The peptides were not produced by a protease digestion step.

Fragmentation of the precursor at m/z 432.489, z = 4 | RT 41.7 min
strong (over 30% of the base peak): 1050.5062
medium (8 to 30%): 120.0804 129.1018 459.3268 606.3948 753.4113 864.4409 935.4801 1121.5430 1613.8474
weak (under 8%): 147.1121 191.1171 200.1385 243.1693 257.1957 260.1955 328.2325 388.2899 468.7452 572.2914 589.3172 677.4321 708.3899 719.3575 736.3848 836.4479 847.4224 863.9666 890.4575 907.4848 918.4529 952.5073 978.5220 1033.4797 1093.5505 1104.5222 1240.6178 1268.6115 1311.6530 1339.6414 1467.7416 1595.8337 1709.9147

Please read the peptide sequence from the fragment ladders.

Precursor: m/z 432.489; charge: 4+; neutral mass: 1725.927 Da.

y series, read from the C-terminus, starting from water plus a proton (19.018):
y2 260.1955: +241.1777 = possibly K + L/I
y3 388.2899: +128.0944 = K
y4 459.3268: +71.0369 = A
y5 606.3948: +147.0680 = F
y6 677.4321: +71.0373 = A
From the last y ion to the whole peptide (MH+): 1049.50 = residues not identified by this step

b series, read from the N-terminus, starting from a proton (1.007):
b? 589.3172: +588.3099 = residues not identified by this step
b? 736.3848: +147.0676 = F
b? 864.4409: +128.0561 = Q
b? 935.4801: +71.0392 = A
b? 1050.5062: +115.0261 = D
b? 1121.5430: +71.0368 = A
b? 1268.6115: +147.0685 = F
b? 1339.6414: +71.0299 = A
b? 1467.7416: +128.1002 = K
b? 1595.8337: +128.0921 = K
Mass difference, last b ion to MH+ minus H2O: 113.09 = L/I

Partial sequence: [588.3099]FQADAFAKKL. Any L could be I.

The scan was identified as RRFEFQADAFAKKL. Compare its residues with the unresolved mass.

- RRFE: calculated 588.313, observed 588.3099
The peptide's calculated mass is 1725.931 Da.

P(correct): 0.99
Interpreted peaks: 1050.5062 -> b8, 864.4409 -> b6, 1121.5430 -> b9, 120.0804 -> immonium F, 935.4801 -> b7, 606.3948 -> y5, 459.3268 -> y4, 836.4479 -> a6, 907.4848 -> a7, 736.3848 -> b5, 1033.4797 -> b8-NH3, 260.1955 -> y2, 1467.7416 -> b12, 1268.6115 -> b10, 1339.6414 -> b11, 677.4321 -> y6, 918.4529 -> b7-NH3, 589.3172 -> b4, 1240.6178 -> a10, 1595.8337 -> b13, 200.1385 -> int AK, 863.9666 -> p++, 388.2899 -> y3, 847.4224 -> b6-NH3, 572.2914 -> b4-NH3, 1104.5222 -> b9-NH3, 257.1957 -> int KK, 1311.6530 -> a11, 328.2325 -> int AKK, 708.3899 -> a5, 1093.5505 -> a9, 243.1693 -> y2-NH3, 719.3575 -> b5-NH3